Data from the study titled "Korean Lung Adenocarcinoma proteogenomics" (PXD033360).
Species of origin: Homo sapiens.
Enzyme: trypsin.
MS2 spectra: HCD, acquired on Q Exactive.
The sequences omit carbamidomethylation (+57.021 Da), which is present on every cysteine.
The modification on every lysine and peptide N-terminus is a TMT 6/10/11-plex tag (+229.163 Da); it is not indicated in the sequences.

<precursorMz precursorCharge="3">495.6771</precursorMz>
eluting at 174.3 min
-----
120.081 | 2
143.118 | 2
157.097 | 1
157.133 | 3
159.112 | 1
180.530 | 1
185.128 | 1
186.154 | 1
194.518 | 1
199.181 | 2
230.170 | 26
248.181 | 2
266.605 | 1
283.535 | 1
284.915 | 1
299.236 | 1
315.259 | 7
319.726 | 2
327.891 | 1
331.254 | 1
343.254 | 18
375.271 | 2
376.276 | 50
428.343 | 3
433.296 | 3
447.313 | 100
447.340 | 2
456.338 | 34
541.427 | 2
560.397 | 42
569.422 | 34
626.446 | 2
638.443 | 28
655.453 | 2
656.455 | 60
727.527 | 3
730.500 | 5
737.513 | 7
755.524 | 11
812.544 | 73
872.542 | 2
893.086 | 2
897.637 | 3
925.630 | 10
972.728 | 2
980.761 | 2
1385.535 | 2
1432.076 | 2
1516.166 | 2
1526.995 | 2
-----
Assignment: LLLSVGILAK
Estimated confidence: confident, 99%
Chemical formula: C65[13C]8H131N13[15N]2O16
Calculated mass: 1484.0107 Da
Error: -0.8 ppm
Intensity explained: 92%
Source protein: CMP-sialic acid transporter (SLC35A1, P78382)
Taxon: Homo sapiens
Stretches of unproven order: none
Marked peaks: y(1) (376.276) | y(2) (447.313) | y(3) (560.397) | y(5) (730.500) | b(1) (343.254) | b(2) (456.338) | b(3) (569.422) | b(4) (656.455) | b(5) (755.524) | b(6) (812.544) | b(7) (925.630) | b(4)-H2O (638.443) | b(5)-H2O (737.513) | a(1) (315.259) | a(2) (428.343) | a(3) (541.427) | a(5) (727.527) | a(7) (897.637) | internal VG (157.097) | internal LA-CO (157.133) | internal LA (185.128) | cleaved tag (230.170)